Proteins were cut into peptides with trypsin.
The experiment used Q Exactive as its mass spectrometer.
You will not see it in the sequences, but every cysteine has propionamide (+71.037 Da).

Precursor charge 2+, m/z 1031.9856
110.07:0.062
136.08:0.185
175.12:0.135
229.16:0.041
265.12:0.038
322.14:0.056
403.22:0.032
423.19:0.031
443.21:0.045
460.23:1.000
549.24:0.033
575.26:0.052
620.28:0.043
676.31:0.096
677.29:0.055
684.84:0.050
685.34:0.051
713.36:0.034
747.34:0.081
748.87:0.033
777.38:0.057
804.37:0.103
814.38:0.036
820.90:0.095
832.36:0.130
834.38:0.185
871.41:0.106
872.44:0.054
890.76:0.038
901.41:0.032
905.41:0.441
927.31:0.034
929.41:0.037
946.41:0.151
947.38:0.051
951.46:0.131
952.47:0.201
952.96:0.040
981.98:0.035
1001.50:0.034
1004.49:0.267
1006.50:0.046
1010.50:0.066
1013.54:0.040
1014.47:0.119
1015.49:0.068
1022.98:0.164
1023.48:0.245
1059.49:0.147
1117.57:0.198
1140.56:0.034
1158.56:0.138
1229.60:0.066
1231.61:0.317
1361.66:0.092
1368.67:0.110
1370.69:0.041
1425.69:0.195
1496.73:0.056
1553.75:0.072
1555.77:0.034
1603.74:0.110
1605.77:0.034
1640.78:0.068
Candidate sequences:
1. TGYTSGAGHNLVASATDGPMR [99%]
Calculated mass: 2061.9538 Da
Explained intensity: 80%
Order taken from the database: T1-G2, P19-M20
Fragment matches: 175.12 (y1+) | 403.22 (y3+) | 460.23 (y4+) | 575.26 (y5+) | 676.31 (y6+) | 747.34 (y7+) | 834.38 (y8+) | 905.41 (y9+) | 1004.49 (y10+) | 1117.57 (y11+) | 1231.61 (y12+) | 1368.67 (y13+) | 684.84 (y13++) | 1425.69 (y14+) | 1496.73 (y15+) | 748.87 (y15++) | 1553.75 (y16+) | 777.38 (y16++) | 1640.78 (y17+) | 820.90 (y17++) | 871.41 (y18++) | 952.96 (y19++) | 322.14 (b3+) | 423.19 (b4+) | 832.36 (b9+) | 946.41 (b10+) | 1059.49 (b11+) | 1158.56 (b12+) | 1229.60 (b13+) | 1603.74 (b17+) | 443.21 (y4-NH3+) | 549.24 (b6-H2O+) | 677.29 (b8-H2O+) | 1140.56 (b12-H2O+) | 685.34 (b15-H2O++) | 804.37 (a9+) | 1022.98 (precursor-H2O++) | 1023.48 (precursor-NH3++) | 265.12 (internal-YT) | 110.07 (immonium H) | 136.08 (immonium Y)